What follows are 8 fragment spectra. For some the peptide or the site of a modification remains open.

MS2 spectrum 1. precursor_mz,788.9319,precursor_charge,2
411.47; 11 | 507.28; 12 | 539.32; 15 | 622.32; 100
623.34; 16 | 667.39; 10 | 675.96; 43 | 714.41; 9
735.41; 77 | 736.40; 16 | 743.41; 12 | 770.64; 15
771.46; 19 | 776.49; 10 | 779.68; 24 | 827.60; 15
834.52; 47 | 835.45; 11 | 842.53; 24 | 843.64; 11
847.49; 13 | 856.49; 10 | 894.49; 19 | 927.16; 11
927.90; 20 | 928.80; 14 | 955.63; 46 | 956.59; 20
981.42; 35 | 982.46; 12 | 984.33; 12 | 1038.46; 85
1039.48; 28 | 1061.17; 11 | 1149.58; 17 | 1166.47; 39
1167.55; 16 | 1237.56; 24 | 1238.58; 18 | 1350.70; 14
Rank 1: ILLAQGFVIN[Deamidated]GESSK
Posterior probability: 0.98
Calculated mass: 1575.8508 Da
Stretches of unproven order: G11-K15
Fragment assignments:
411.47; 11 [b4] | 507.28; 12 [y5] | 539.32; 15 [b5] | 622.32; 100 [y6]
623.34; 16 [y6+i] | 667.39; 10 [unknown] | 675.96; 43 [y13(2+)] | 714.41; 9 [unknown]
735.41; 77 [y7] | 736.40; 16 [y7+i] | 743.41; 12 [b7] | 770.64; 15 [unknown]
771.46; 19 [unknown] | 776.49; 10 [unknown] | 779.68; 24 [unknown] | 827.60; 15 [unknown]
834.52; 47 [y8] | 835.45; 11 [y8+i] | 842.53; 24 [b8] | 843.64; 11 [b8+i]
847.49; 13 [unknown] | 856.49; 10 [unknown] | 894.49; 19 [unknown] | 927.16; 11 [unknown]
927.90; 20 [unknown] | 928.80; 14 [unknown] | 955.63; 46 [b9] | 956.59; 20 [b9+i]
981.42; 35 [y9] | 982.46; 12 [y9+i] | 984.33; 12 [unknown] | 1038.46; 85 [y10]
1039.48; 28 [y10+i] | 1061.17; 11 [unknown] | 1149.58; 17 [y11-NH3] | 1166.47; 39 [y11]
1167.55; 16 [y11+i] | 1237.56; 24 [y12] | 1238.58; 18 [unknown] | 1350.70; 14 [y13]

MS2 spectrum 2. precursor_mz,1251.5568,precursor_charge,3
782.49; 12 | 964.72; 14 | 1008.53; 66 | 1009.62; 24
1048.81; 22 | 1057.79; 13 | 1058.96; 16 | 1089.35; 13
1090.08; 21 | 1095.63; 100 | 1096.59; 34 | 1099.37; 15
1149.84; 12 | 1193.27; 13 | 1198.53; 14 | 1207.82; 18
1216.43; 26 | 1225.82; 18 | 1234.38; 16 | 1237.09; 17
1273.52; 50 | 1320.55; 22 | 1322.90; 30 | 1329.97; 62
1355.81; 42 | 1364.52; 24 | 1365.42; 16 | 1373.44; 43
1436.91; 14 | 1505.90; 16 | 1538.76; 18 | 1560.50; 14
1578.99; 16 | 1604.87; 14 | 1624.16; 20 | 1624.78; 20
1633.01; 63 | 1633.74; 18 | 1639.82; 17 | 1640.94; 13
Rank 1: TGNTN[Deamidated]GDSDHTAISHFSQEITTDNISPEYQSQTR
Posterior probability: 0.65
Other possibilities: TGN[Deamidated]TNGDSDHTAISHFSQEITTDNISPEYQSQTR - 0.10
The fragments leave the site open.
Fragment assignments (best match):
782.49; 12 [y6] | 964.72; 14 [unknown] | 1008.53; 66 [y8] | 1009.62; 24 [y8+i]
1048.81; 22 [unknown] | 1057.79; 13 [b20(2+)] | 1058.96; 16 [unknown] | 1089.35; 13 [unknown]
1090.08; 21 [unknown] | 1095.63; 100 [y9] | 1096.59; 34 [y9+i] | 1099.37; 15 [unknown]
1149.84; 12 [unknown] | 1193.27; 13 [unknown] | 1198.53; 14 [unknown] | 1207.82; 18 [unknown]
1216.43; 26 [b23(2+)] | 1225.82; 18 [y21-H2O(2+)] | 1234.38; 16 [unknown] | 1237.09; 17 [unknown]
1273.52; 50 [b24(2+)] | 1320.55; 22 [unknown] | 1322.90; 30 [unknown] | 1329.97; 62 [b25(2+)]
1355.81; 42 [unknown] | 1364.52; 24 [unknown] | 1365.42; 16 [unknown] | 1373.44; 43 [b26(2+)]
1436.91; 14 [y25-H2O(2+)] | 1505.90; 16 [unknown] | 1538.76; 18 [y13] | 1560.50; 14 [unknown]
1578.99; 16 [unknown] | 1604.87; 14 [unknown] | 1624.16; 20 [unknown] | 1624.78; 20 [unknown]
1633.01; 63 [y29(2+)] | 1633.74; 18 [unknown] | 1639.82; 17 [y14] | 1640.94; 13 [y14+i]

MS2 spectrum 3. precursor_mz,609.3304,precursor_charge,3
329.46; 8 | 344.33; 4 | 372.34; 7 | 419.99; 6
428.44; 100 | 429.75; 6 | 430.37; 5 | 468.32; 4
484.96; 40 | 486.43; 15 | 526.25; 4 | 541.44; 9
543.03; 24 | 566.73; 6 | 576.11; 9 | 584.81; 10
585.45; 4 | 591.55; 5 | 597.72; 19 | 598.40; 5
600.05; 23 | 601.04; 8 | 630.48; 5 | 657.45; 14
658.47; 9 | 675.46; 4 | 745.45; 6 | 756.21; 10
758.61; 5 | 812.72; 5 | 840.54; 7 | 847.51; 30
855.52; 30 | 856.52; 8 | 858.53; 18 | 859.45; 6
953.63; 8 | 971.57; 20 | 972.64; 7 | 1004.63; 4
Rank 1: N[Deamidated]ISSTKLLLDLTTDYK
Posterior probability: 0.80
Fragment assignments:
329.46; 8 [unknown] | 344.33; 4 [unknown] | 372.34; 7 [unknown] | 419.99; 6 [unknown]
428.44; 100 [y7(2+)] | 429.75; 6 [b8(2+)] | 430.37; 5 [unknown] | 468.32; 4 [unknown]
484.96; 40 [y8(2+)] | 486.43; 15 [b9(2+)] | 526.25; 4 [y4] | 541.44; 9 [y9(2+)]
543.03; 24 [unknown] | 566.73; 6 [unknown] | 576.11; 9 [unknown] | 584.81; 10 [unknown]
585.45; 4 [unknown] | 591.55; 5 [b11-H2O(2+)] | 597.72; 19 [y10(2+)] | 598.40; 5 [unknown]
600.05; 23 [unknown] | 601.04; 8 [unknown] | 630.48; 5 [unknown] | 657.45; 14 [unknown]
658.47; 9 [unknown] | 675.46; 4 [unknown] | 745.45; 6 [b7] | 756.21; 10 [y13(2+)]
758.61; 5 [unknown] | 812.72; 5 [unknown] | 840.54; 7 [unknown] | 847.51; 30 [unknown]
855.52; 30 [y7] | 856.52; 8 [y7+i] | 858.53; 18 [b8] | 859.45; 6 [b8+i]
953.63; 8 [b9-H2O] | 971.57; 20 [b9] | 972.64; 7 [b9+i] | 1004.63; 4 [unknown]

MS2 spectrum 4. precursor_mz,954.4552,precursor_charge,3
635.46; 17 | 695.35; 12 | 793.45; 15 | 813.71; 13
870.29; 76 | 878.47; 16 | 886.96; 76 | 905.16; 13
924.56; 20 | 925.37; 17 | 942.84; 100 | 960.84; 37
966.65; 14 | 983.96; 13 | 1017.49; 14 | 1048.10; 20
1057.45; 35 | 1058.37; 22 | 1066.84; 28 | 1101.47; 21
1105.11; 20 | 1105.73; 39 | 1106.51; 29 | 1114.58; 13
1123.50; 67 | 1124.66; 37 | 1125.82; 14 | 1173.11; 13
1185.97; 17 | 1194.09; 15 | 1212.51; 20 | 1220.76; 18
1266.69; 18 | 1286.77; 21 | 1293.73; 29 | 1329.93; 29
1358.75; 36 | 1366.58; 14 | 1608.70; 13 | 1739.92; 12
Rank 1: SVN[Deamidated]GVNASVLDYYQNIGTSENPVYEK
Posterior probability: 0.55
Other possibilities: SVNGVN[Deamidated]ASVLDYYQNIGTSENPVYEK - 0.10
The fragments leave the site open.
Fragment assignments (best match):
635.46; 17 [y5] | 695.35; 12 [unknown] | 793.45; 15 [unknown] | 813.71; 13 [b15(2+)]
870.29; 76 [b16(2+)] | 878.47; 16 [y7] | 886.96; 76 [unknown] | 905.16; 13 [unknown]
924.56; 20 [b10-H2O] | 925.37; 17 [unknown] | 942.84; 100 [b10] | 960.84; 37 [y16(2+)]
966.65; 14 [unknown] | 983.96; 13 [unknown] | 1017.49; 14 [unknown] | 1048.10; 20 [b20-H2O(2+)]
1057.45; 35 [b20(2+) or b11] | 1058.37; 22 [unknown] | 1066.84; 28 [y18(2+) or y9] | 1101.47; 21 [unknown]
1105.11; 20 [b21-H2O(2+)] | 1105.73; 39 [unknown] | 1106.51; 29 [unknown] | 1114.58; 13 [unknown]
1123.50; 67 [y10] | 1124.66; 37 [y10+i] | 1125.82; 14 [unknown] | 1173.11; 13 [unknown]
1185.97; 17 [unknown] | 1194.09; 15 [unknown] | 1212.51; 20 [b23(2+)] | 1220.76; 18 [b12]
1266.69; 18 [unknown] | 1286.77; 21 [unknown] | 1293.73; 29 [b24(2+)] | 1329.93; 29 [unknown]
1358.75; 36 [unknown] | 1366.58; 14 [unknown] | 1608.70; 13 [unknown] | 1739.92; 12 [unknown]

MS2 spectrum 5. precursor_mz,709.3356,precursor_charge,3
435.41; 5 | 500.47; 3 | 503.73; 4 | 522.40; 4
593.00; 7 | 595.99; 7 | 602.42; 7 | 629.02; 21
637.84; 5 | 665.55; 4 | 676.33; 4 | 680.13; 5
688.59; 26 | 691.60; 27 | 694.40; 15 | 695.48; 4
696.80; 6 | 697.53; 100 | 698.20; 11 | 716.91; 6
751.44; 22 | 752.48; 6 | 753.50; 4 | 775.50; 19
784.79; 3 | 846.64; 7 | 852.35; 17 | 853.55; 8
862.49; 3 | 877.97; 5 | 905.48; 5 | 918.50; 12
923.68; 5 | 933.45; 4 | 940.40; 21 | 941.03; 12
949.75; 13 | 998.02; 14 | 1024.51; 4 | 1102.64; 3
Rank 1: IDSSGVMEVIATATGN[Deamidated]GSSSNK
Posterior probability: 0.95
Calculated mass: 2124.9845 Da
Stretches of unproven order: I1-D2, G5-V9, I10-A11, N16-G17, S19-K22
Fragment assignments:
435.41; 5 [y4] | 500.47; 3 [unknown] | 503.73; 4 [unknown] | 522.40; 4 [y5]
593.00; 7 [unknown] | 595.99; 7 [unknown] | 602.42; 7 [b12(2+)] | 629.02; 21 [b13-H2O(2+)]
637.84; 5 [unknown] | 665.55; 4 [unknown] | 676.33; 4 [y7-H2O] | 680.13; 5 [unknown]
688.59; 26 [b14(2+)] | 691.60; 27 [unknown] | 694.40; 15 [y7] | 695.48; 4 [y7+i]
696.80; 6 [unknown] | 697.53; 100 [unknown] | 698.20; 11 [unknown] | 716.91; 6 [b15(2+)]
751.44; 22 [y8] | 752.48; 6 [y8+i] | 753.50; 4 [unknown] | 775.50; 19 [y16-H2O(2+)]
784.79; 3 [unknown] | 846.64; 7 [b18(2+)] | 852.35; 17 [y9] | 853.55; 8 [unknown]
862.49; 3 [y18(2+)] | 877.97; 5 [unknown] | 905.48; 5 [y10-H2O] | 918.50; 12 [b9]
923.68; 5 [y10] | 933.45; 4 [unknown] | 940.40; 21 [unknown] | 941.03; 12 [unknown]
949.75; 13 [y20(2+)] | 998.02; 14 [y21-H2O(2+)] | 1024.51; 4 [y11] | 1102.64; 3 [b11]

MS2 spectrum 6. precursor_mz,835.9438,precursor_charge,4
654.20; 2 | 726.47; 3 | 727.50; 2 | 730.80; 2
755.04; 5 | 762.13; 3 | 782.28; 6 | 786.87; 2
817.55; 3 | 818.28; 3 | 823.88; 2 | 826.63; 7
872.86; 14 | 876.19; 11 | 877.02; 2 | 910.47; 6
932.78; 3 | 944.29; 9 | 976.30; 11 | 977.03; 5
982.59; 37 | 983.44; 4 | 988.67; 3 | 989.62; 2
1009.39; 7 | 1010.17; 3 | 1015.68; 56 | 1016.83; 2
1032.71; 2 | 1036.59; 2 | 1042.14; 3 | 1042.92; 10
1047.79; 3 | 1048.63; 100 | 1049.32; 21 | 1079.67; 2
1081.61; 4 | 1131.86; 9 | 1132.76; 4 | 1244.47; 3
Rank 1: VVVVDTLKPQPTISLVEDTGSN[Deamidated]NTDKITNNK
Posterior probability: 0.30
Other possibilities: VVVVDTLKPQPTISLVEDTGSNNTDKITNN[Deamidated]K - 0.20; VVVVDTLKPQPTISLVEDTGSNNTDKITN[Deamidated]NK - 0.20; VVVVDTLKPQPTISLVEDTGSNN[Deamidated]TDKITNNK - 0.20
The fragments leave the site open.
Fragment assignments (best match):
654.20; 2 [unknown] | 726.47; 3 [b7] | 727.50; 2 [unknown] | 730.80; 2 [unknown]
755.04; 5 [unknown] | 762.13; 3 [unknown] | 782.28; 6 [unknown] | 786.87; 2 [unknown]
817.55; 3 [unknown] | 818.28; 3 [unknown] | 823.88; 2 [unknown] | 826.63; 7 [unknown]
872.86; 14 [y24(3+)] | 876.19; 11 [y16(2+)] | 877.02; 2 [unknown] | 910.47; 6 [unknown]
932.78; 3 [unknown] | 944.29; 9 [y26(3+)] | 976.30; 11 [y18(2+)] | 977.03; 5 [unknown]
982.59; 37 [y27(3+)] | 983.44; 4 [unknown] | 988.67; 3 [unknown] | 989.62; 2 [unknown]
1009.39; 7 [unknown] | 1010.17; 3 [unknown] | 1015.68; 56 [y28(3+)] | 1016.83; 2 [unknown]
1032.71; 2 [y19(2+)] | 1036.59; 2 [unknown] | 1042.14; 3 [unknown] | 1042.92; 10 [unknown]
1047.79; 3 [unknown] | 1048.63; 100 [y29(3+)] | 1049.32; 21 [unknown] | 1079.67; 2 [b10]
1081.61; 4 [unknown] | 1131.86; 9 [y21(2+)] | 1132.76; 4 [unknown] | 1244.47; 3 [unknown]

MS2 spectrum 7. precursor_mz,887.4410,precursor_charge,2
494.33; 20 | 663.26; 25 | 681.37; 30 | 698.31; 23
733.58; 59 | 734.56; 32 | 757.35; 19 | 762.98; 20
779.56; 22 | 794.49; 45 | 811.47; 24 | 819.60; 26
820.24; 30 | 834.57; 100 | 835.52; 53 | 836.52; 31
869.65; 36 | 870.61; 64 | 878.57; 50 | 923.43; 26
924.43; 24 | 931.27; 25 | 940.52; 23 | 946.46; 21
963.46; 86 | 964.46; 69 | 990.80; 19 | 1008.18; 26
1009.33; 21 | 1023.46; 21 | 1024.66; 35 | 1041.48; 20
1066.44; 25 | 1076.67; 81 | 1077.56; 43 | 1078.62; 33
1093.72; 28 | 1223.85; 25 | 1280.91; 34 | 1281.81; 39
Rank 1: TN[Deamidated]NYGFLETPYQVVK
Posterior probability: 0.60
Other possibilities: TNN[Deamidated]YGFLETPYQVVK - 0.35
The fragments leave the site open.
Fragment assignments (best match):
494.33; 20 [b4] | 663.26; 25 [unknown] | 681.37; 30 [b6-NH3] | 698.31; 23 [b6]
733.58; 59 [y6] | 734.56; 32 [y6+i] | 757.35; 19 [unknown] | 762.98; 20 [unknown]
779.56; 22 [y13(2+)] | 794.49; 45 [unknown] | 811.47; 24 [b7] | 819.60; 26 [unknown]
820.24; 30 [unknown] | 834.57; 100 [y7] | 835.52; 53 [y7+i] | 836.52; 31 [unknown]
869.65; 36 [unknown] | 870.61; 64 [unknown] | 878.57; 50 [parent-H2O(2+)] | 923.43; 26 [b8-NH3]
924.43; 24 [unknown] | 931.27; 25 [unknown] | 940.52; 23 [b8] | 946.46; 21 [unknown]
963.46; 86 [y8] | 964.46; 69 [unknown] | 990.80; 19 [unknown] | 1008.18; 26 [unknown]
1009.33; 21 [unknown] | 1023.46; 21 [b9-H2O] | 1024.66; 35 [unknown] | 1041.48; 20 [b9]
1066.44; 25 [unknown] | 1076.67; 81 [y9] | 1077.56; 43 [y9+i] | 1078.62; 33 [unknown]
1093.72; 28 [unknown] | 1223.85; 25 [y10] | 1280.91; 34 [y11] | 1281.81; 39 [unknown]

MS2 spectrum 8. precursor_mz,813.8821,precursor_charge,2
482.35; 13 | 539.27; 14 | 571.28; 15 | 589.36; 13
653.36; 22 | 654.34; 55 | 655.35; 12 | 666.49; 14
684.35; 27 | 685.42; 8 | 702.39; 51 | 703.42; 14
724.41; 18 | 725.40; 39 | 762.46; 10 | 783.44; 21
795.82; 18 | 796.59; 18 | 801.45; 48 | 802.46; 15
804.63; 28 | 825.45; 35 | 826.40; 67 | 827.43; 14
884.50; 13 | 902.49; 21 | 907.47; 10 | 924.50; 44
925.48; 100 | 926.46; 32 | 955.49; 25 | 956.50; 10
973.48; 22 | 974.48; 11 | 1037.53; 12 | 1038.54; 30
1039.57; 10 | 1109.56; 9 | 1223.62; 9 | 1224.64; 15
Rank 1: TSDVDAIVTAN[Deamidated]GSM[Oxidation]TK
Posterior probability: 0.95
Calculated mass: 1625.7454 Da
Stretches of unproven order: T1-V4, S13-K16
Fragment assignments:
482.35; 13 [y4] | 539.27; 14 [y5] | 571.28; 15 [b6-H2O] | 589.36; 13 [b6]
653.36; 22 [unknown] | 654.34; 55 [y6] | 655.35; 12 [y6+i] | 666.49; 14 [unknown]
684.35; 27 [b7-H2O] | 685.42; 8 [b7-H2O+i] | 702.39; 51 [b7] | 703.42; 14 [b7+i]
724.41; 18 [unknown] | 725.40; 39 [y7] | 762.46; 10 [unknown] | 783.44; 21 [b8-H2O]
795.82; 18 [unknown] | 796.59; 18 [unknown] | 801.45; 48 [b8] | 802.46; 15 [b8+i]
804.63; 28 [unknown] | 825.45; 35 [unknown] | 826.40; 67 [y8] | 827.43; 14 [y8+i]
884.50; 13 [b9-H2O] | 902.49; 21 [b9] | 907.47; 10 [y9-H2O] | 924.50; 44 [unknown]
925.48; 100 [y9] | 926.46; 32 [y9+i] | 955.49; 25 [b10-H2O] | 956.50; 10 [b10-H2O+i]
973.48; 22 [b10] | 974.48; 11 [b10+i] | 1037.53; 12 [unknown] | 1038.54; 30 [y10]
1039.57; 10 [y10+i] | 1109.56; 9 [y11] | 1223.62; 9 [unknown] | 1224.64; 15 [y12]

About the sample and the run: The study covers Bathymodiolus thermophilus and Bathymodiolus azoricus. Cleaved with trypsin. Low-resolution MS/MS; allow 0.5 m/z on fragment masses.